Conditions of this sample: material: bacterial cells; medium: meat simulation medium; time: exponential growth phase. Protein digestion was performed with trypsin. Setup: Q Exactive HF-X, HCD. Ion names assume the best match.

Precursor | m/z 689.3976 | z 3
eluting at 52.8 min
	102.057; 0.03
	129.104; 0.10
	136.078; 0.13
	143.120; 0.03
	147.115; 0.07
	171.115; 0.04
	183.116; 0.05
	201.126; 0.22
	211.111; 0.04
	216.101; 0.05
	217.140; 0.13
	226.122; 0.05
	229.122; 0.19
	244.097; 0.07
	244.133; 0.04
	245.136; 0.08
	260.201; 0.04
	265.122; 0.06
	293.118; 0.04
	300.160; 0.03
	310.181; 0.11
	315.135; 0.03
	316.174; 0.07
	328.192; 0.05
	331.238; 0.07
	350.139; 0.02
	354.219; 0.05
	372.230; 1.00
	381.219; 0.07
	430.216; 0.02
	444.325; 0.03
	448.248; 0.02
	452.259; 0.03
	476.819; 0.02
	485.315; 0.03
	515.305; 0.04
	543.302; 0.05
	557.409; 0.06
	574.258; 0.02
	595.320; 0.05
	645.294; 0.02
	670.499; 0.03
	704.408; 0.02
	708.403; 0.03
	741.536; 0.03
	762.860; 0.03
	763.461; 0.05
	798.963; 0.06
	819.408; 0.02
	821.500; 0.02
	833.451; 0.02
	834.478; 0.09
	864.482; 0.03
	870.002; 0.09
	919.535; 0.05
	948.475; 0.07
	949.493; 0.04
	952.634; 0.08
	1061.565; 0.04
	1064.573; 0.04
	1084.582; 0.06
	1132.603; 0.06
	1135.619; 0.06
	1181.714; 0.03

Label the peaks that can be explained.
147.115 y1
260.201 y2
331.238 y3
444.325 y4
557.409 y5
670.499 y6
741.536 y7
952.634 y9
476.819 y9²⁺
1181.714 y11
798.963 y15²⁺
834.478 y16²⁺
870.002 y17²⁺
919.535 y18²⁺
229.122 b2
328.192 b3
129.104 y1-H2O
704.408 y13-NH3²⁺
211.111 b2-H2O
310.181 b3-H2O
381.219 b4-H2O
452.259 b5-H2O
102.057 a1
201.126 a2
226.122 internal AAT-H2O
244.133 internal AAT

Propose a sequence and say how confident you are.
EVVAAATDKNDPNAILIALK
Reliability: high
Looks chimeric with: NEADQLIFSVDK, charge 2, m/z 689.86; its peaks: b2 244.097, b3 315.135, y4 448.248, y5 595.320, y6 708.403, y9 1064.573, y10 1135.619